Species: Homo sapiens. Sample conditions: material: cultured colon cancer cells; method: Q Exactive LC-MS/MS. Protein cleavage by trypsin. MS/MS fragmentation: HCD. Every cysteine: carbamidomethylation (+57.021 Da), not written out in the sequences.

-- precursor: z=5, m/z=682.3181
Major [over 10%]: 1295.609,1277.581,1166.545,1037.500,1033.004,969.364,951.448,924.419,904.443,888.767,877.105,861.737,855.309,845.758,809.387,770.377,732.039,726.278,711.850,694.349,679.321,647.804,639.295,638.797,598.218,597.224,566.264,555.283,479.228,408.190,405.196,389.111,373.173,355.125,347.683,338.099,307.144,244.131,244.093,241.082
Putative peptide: QNENEEENLDKEQTGNLKQELDDKSATCK (confidence 99%)
Mods: only the fixed ones; Calculated mass: 3406.5431 Da; Error: +3.2 ppm; Bonds covered: 15 of 28; Species: Homo sapiens; Measured neutral mass: 3406.554 Da; Residues the ladder does not order: Q1-E6, N8-K11, E12-Q13, T14-L17, C28-K29
Peak annotations: 244.093 (internal-NE), 244.131 (internal-DK), 307.144 (y2), 347.683 (y6²⁺), 355.125 (b3-NH3), 373.173 (internal-DKE), 405.196 (y7²⁺), 408.190 (y3), 479.228 (y4), 566.264 (y5), 597.224 (b5-H2O), 598.218 (b5-NH3), 638.797 (y11-H2O²⁺), 639.295 (y11-NH3²⁺), 647.804 (y11²⁺), 694.349 (y6), 711.850 (y12²⁺), 726.278 (b6-H2O), 809.387 (y7), 845.758 (y22³⁺), 855.309 (b7-H2O), 888.767 (y23³⁺), 904.443 (y16²⁺), 924.419 (y8), 969.364 (b8-H2O), 1033.004 (y18²⁺), 1037.500 (y9), 1166.545 (y10), 1277.581 (y11-NH3)